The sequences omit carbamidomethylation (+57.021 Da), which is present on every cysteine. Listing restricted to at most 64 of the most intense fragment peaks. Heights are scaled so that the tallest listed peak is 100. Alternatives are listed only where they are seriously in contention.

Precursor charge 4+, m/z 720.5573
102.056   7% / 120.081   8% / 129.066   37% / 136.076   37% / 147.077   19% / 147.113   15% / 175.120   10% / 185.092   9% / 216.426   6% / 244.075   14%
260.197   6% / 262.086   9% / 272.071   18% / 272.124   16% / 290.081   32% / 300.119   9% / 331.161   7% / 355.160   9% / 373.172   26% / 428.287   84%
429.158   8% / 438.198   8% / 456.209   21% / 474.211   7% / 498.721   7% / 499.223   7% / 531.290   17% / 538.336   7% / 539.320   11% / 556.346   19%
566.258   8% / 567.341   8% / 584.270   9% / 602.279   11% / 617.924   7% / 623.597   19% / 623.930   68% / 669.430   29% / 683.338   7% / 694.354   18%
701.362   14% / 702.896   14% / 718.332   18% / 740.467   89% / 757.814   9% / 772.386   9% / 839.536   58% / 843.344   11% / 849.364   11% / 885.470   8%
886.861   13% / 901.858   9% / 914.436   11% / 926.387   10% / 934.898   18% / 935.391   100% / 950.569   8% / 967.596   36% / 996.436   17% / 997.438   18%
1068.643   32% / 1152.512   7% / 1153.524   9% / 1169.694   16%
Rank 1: CLYHTEGDHCQLCQYGYYGDALR (probable)
Molecular formula: C123H175N35O40S3
Calculated monoisotopic mass: 2878.1898 Da
Explained intensity: 10%
Bond coverage: 6 of 22
Precursor neutral mass: 2878.200 Da
Order not shown by the fragments: C1-L12, C13-Q14, G16-Y17, G19-L22
Fragment ions:
102.056   7% imm E / 120.081   8% ? / 129.066   37% ? / 136.076   37% imm Y / 147.077   19% ? / 147.113   15% ? / 175.120   10% y1 / 185.092   9% ? / 216.426   6% ? / 244.075   14% ?
260.197   6% ? / 262.086   9% ? / 272.071   18% ? / 272.124   16% ? / 290.081   32% ? / 300.119   9% ? / 331.161   7% ? / 355.160   9% ? / 373.172   26% ? / 428.287   84% ?
429.158   8% ? / 438.198   8% ? / 456.209   21% ? / 474.211   7% ? / 498.721   7% ? / 499.223   7% ? / 531.290   17% y5 / 538.336   7% ? / 539.320   11% ? / 556.346   19% ?
566.258   8% ? / 567.341   8% ? / 584.270   9% ? / 602.279   11% ? / 617.924   7% ? / 623.597   19% ? / 623.930   68% ? / 669.430   29% ? / 683.338   7% ? / 694.354   18% y6
701.362   14% ? / 702.896   14% ? / 718.332   18% ? / 740.467   89% ? / 757.814   9% b12²⁺ / 772.386   9% ? / 839.536   58% ? / 843.344   11% b7-H2O / 849.364   11% ? / 885.470   8% ?
886.861   13% ? / 901.858   9% b14²⁺ / 914.436   11% y8 / 926.387   10% ? / 934.898   18% ? / 935.391   100% ? / 950.569   8% ? / 967.596   36% ? / 996.436   17% ? / 997.438   18% ?
1068.643   32% ? / 1152.512   7% ? / 1153.524   9% ? / 1169.694   16% ?
Likely interfering peptide: GDVTTQVALQPALK (2+), giving y1 147.113, y2 260.197, b3 272.124, b4 373.172, y4 428.287, y5 556.346, b6 602.279, y6 669.430, y7 740.467, b8 772.386, y8 839.536, b9 885.470, y9 967.596, y10 1068.643, y11 1169.694

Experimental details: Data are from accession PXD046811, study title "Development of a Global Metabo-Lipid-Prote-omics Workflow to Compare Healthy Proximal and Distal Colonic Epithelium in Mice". Species: Mus musculus. Sample conditions: genotype: wild type; health: healthy. Proteolytic enzyme: trypsin. For these measurements the instrument was Q Exactive HF-X and fragmentation was done by HCD.